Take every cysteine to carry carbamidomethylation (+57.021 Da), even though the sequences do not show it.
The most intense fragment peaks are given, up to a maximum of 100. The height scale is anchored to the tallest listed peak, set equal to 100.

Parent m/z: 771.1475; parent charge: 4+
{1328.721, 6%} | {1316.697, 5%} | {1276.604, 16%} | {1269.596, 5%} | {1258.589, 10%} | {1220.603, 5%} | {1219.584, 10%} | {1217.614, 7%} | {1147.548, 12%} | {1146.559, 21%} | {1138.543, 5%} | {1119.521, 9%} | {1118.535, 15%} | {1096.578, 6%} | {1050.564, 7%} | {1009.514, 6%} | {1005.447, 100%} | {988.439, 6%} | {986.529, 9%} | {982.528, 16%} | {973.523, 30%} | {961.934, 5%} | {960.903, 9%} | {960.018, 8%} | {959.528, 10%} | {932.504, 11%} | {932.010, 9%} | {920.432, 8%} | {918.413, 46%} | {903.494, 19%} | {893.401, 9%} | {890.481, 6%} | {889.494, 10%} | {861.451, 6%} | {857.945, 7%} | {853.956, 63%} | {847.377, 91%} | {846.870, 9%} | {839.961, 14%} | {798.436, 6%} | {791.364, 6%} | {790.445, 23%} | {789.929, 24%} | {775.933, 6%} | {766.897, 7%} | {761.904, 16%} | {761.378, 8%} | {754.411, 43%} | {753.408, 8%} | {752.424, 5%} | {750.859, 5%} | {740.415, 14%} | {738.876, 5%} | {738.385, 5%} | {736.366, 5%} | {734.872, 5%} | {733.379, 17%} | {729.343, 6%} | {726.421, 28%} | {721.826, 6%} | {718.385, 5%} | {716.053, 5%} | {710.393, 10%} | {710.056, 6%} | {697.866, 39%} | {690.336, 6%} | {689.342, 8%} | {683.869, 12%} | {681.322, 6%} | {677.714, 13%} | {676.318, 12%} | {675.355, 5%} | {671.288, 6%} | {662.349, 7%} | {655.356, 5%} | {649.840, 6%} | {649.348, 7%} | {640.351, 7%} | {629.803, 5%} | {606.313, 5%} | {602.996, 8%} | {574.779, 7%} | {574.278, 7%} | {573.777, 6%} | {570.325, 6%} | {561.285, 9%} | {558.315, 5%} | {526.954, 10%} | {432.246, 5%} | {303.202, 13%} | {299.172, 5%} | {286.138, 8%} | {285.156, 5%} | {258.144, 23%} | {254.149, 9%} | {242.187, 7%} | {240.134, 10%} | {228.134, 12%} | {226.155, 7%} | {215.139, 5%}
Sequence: IKEQAKPIADS(+27.99)NAIAQVGTISAGNDEEVGK (confidence 75%) / IKEQAK(+27.99)PIADSNAIAQVGTISAGNDEEVGK (confidence 5%) / something else (confidence 20%)
The fragments leave the site open.
Precursor neutral mass: 3080.561 Da
Peak identities for the leading candidate:
ion	m/z
int. TI	215.139
int. KP	226.155
int. QV	228.134
int. KE-18	240.134
b(2)	242.187
int. KE	258.144
int. QVG	285.156
int. EVG	286.138
int. NAI	299.172
y(3)	303.202
y(4)	432.246
b(15)^3+	526.954
y(5)	561.285
b(5)	570.325
y(13)-18^2+	629.803
b(19)^3+	655.356
b(12)^2+	662.349
y(6)	676.318
b(13)^2+	697.866
b(14)^2+	754.411
precursor-17^4+	766.897
b(15)^2+	789.929
y(8)	847.377
b(16)^2+	853.956
b(17)^2+	903.494
y(9)	918.413
b(18)^2+	932.010
b(18)^2+ isotope	932.504
b(19)-18^2+	973.523
b(19)^2+	982.528
y(10)	1005.447
y(11)	1118.535
y(12)	1219.584
y(13)-18	1258.589
y(13)	1276.604

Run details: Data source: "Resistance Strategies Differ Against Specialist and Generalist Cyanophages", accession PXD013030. Conditions of this sample: organism: Synechococcus; treatment: cyanophage infection. Enzyme used for proteolysis: trypsin. Spectra were recorded on Q Exactive using HCD fragmentation.